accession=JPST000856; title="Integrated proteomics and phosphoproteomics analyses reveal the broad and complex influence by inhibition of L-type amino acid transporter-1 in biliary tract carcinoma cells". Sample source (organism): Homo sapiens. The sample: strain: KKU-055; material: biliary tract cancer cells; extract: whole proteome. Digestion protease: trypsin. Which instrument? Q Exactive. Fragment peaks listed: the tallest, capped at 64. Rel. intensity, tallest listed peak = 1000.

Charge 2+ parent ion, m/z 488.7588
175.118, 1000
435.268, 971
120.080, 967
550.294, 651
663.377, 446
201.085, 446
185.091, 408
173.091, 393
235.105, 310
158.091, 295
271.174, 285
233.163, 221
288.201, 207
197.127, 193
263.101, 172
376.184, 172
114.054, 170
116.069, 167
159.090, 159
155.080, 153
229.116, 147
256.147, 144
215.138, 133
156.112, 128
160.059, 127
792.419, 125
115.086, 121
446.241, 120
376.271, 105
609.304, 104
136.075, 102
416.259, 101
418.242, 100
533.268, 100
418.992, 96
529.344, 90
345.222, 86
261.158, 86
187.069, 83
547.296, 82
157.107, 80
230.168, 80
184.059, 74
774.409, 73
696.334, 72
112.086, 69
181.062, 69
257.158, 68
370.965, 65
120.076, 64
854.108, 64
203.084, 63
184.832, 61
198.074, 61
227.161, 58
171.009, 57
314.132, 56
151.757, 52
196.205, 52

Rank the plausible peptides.
#1 [Acetyl]-AAEIDFLR 99%

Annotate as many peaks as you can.
- 112.09: imm R-NH3
- 114.05: b1
- 120.08: imm F
- 157.11: y1-H2O
- 158.09: y1-NH3
- 173.09: int. AE-CO
- 175.12: y1
- 185.09: b2
- 201.09: int. AE
- 229.12: int. ID
- 233.16: int. FL-CO
- 235.11: int. DF-CO
- 261.16: int. FL
- 263.10: int. DF
- 271.17: y2-NH3
- 288.20: y2
- 314.13: b3
- 376.18: int. IDF
- 418.24: y3-NH3
- 435.27: y3
- 533.27: y4-NH3
- 550.29: y4
- 663.38: y5
- 774.41: y6-H2O
- 792.42: y6

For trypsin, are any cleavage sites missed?
Missed cleavages: none.

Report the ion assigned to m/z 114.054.
The signal at m/z 114.054 corresponds to b1, namely the first residue (A), charge 1+.